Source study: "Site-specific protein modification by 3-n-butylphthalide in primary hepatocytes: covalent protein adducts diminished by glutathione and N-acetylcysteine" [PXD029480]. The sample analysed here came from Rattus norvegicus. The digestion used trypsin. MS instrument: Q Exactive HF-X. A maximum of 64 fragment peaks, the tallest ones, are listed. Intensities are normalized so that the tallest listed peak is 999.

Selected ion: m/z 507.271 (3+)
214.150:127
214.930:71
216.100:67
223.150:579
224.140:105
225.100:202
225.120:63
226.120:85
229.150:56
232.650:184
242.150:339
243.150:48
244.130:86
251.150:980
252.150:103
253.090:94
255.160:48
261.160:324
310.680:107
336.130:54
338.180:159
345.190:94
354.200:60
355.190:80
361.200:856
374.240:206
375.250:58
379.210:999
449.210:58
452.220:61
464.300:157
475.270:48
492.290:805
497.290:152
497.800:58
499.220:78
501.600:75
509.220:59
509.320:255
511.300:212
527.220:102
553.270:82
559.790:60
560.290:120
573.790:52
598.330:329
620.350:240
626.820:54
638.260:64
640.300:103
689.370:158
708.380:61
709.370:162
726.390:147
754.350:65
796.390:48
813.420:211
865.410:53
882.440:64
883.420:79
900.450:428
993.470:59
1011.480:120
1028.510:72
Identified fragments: y2 (261.16), y3 (374.24), y4 (511.30), y5 (598.33), y6 (726.39), y7 (813.42), y8 (900.45), y9 (1028.51), b2 (251.15), b3 (379.21), b4 (492.29), b5 (620.35), b5^2 (310.68), b6^2 (354.20), b10^2 (573.79), y2-NH3 (244.13), y6-H2O (708.38), y6-NH3 (709.37), y6-NH3^2 (355.19), y7-NH3 (796.39), y8-H2O (882.44), y8-NH3 (883.42), y9-NH3 (1011.48), y11-NH3^2 (626.82), b3-H2O (361.20), b4-NH3 (475.27), b6-H2O (689.37), b6-H2O^2 (345.19), a4 (464.30), prec-NH3^3 (501.60), int QS (216.10), int SH (225.10), int LQ (242.15), int SHL (338.18)
Possible identities: {"HLQIQSSQSHLNK": "99%"}
Monoisotopic mass: 1518.7903 Da
Explained intensity: 72%
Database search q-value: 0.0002
Protein: Glycine N-acyltransferase (Glyat, Q5PQT3)
Residues: 101-113
Organism: Rattus norvegicus
Cleavage: one end was not made by the enzyme
Order taken from the database: H1-L2, N12-K13